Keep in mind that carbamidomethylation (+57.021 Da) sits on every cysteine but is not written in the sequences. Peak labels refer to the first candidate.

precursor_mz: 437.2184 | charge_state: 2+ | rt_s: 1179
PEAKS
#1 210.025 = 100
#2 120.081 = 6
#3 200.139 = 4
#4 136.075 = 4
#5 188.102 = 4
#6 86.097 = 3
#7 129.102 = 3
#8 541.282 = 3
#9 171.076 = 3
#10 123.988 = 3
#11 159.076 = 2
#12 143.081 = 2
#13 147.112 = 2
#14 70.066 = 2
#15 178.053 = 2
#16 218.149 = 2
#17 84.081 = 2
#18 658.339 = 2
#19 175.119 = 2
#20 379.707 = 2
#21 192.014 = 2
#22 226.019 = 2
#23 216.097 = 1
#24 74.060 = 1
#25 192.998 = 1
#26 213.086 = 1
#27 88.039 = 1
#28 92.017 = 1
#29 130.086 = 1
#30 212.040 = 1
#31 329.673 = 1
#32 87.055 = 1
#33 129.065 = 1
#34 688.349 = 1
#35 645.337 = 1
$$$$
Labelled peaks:
y1	147.112
y2	218.149
y6	658.339
y6++	329.673
b2	216.097
y1-H2O	129.102
y1-NH3	130.086
y2-H2O	200.139
a1	87.055
a2	188.102
immonium P	70.066
immonium T	74.060
immonium K-NH3	84.081
immonium D	88.039
ID: NTPDVEAK (prob. 0.90)
Precursor error: -2.0 ppm
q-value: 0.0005
Source protein: Protease B inhibitor 2 (PBI2, P0CT04)
Observed mass: 872.422 Da
Residues whose order the peaks leave open: N1-T2, P3-E6

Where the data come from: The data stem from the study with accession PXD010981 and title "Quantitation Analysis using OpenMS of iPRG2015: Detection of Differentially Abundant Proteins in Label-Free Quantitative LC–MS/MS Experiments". Sample from Saccharomyces cerevisiae. Recorded for this sample: strain: S288c (ATCC 204508); material: tryptic digest of whole cells with spiked-in protein digests; spike-in mixture: sample 1. Cleaved with trypsin. Spectra from Q Exactive, fragmentation method HCD.